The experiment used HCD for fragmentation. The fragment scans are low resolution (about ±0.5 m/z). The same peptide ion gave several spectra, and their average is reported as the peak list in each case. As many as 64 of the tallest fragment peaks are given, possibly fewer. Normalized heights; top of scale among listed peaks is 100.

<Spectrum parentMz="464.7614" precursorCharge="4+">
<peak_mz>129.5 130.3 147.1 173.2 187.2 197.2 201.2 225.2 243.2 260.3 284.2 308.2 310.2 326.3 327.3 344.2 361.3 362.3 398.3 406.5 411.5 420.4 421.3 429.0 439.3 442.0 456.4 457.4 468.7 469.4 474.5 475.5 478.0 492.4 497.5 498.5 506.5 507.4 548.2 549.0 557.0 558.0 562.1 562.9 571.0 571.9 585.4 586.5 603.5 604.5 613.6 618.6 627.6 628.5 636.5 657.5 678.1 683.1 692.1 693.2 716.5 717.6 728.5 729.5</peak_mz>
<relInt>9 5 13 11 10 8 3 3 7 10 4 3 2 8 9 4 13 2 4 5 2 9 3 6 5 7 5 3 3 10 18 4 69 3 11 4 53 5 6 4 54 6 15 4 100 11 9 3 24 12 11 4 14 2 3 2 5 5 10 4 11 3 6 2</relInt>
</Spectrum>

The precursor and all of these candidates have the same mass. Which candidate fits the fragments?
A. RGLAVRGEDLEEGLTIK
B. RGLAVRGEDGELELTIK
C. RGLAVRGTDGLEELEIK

RGLAVRGEDGELELTIK (B).

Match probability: 99%
Assignments: 147.1 -> y1 +K | 260.3 -> y2 +I | 361.3 -> y3 +T | 474.5 -> y4 +L | 603.5 -> y5 +E | 716.5 -> y6 +L | 327.3 -> b3 +RGL | 398.3 -> b4 +A | 420.4 -> b8²⁺ | 478.0 -> b9²⁺ +D | 506.5 -> b10²⁺ +G | 571.0 -> b11²⁺ +E | 627.6 -> b12²⁺ +L | 692.1 -> b13²⁺ +E | 456.4 -> y4-H2O | 585.4 -> y5-H2O | 197.2 -> b2-NH3 | 310.2 -> b3-NH3 | 636.5 -> b6-NH3 | 497.5 -> b10-H2O²⁺ or b5 | 362.3 -> y3 isotope | 475.5 -> y4 isotope | 604.5 -> y5 isotope | 717.6 -> y6 isotope